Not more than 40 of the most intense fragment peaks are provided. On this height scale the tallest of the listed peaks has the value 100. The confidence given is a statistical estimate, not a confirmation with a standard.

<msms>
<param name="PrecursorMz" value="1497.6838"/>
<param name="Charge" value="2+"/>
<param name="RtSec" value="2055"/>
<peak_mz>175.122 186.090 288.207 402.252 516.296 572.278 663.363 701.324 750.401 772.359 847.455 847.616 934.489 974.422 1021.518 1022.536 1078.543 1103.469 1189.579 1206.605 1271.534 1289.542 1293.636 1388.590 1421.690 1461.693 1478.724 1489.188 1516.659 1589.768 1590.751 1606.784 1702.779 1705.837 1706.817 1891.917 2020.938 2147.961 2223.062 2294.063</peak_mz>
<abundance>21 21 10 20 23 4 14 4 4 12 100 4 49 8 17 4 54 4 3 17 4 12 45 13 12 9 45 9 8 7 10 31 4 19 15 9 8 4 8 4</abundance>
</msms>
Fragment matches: 847.455 = y7, 1078.543 = y10, 934.489 = y8, 1478.724 = y14, 1293.636 = y12, 1606.784 = y15, 516.296 = y4, 175.122 = y1, 186.090 = b2, 402.252 = y3, 1705.837 = y16, 1206.605 = y11, 1021.518 = y9, 663.363 = y5, 1388.590 = b14, 1421.690 = y13, 1289.542 = b13, 772.359 = b8, 288.207 = y2, 1891.917 = y18, 1461.693 = y14-NH3, 1489.188 = parent-NH3++, 974.422 = b10, 1516.659 = b15, 1589.768 = y15-NH3, 572.278 = b6, 1103.469 = b11, 701.324 = b7, 2294.063 = y22, 750.401 = y6, 1271.534 = b13-H2O, 1189.579 = y11-NH3
Likeliest peptide: GQISGEEASDEGEVQGQSQGSSPSFNNLR
Est. probability: 99%
Modifications: none | Calculated monoisotopic mass: 2993.3235 Da | Matched intensity: 92% | From protein: Testis-specific protein 10-interacting protein (TSGA10IP, Q3SY00) | Species: Homo sapiens | Observed mass: 2993.353 Da | Order not fixed by the main ion series: G1-Q2, I3-E6, S9-D10, G12-E13

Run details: The biological material was derived from Homo sapiens. The enzyme used for digestion was trypsin. Fragmentation by HCD.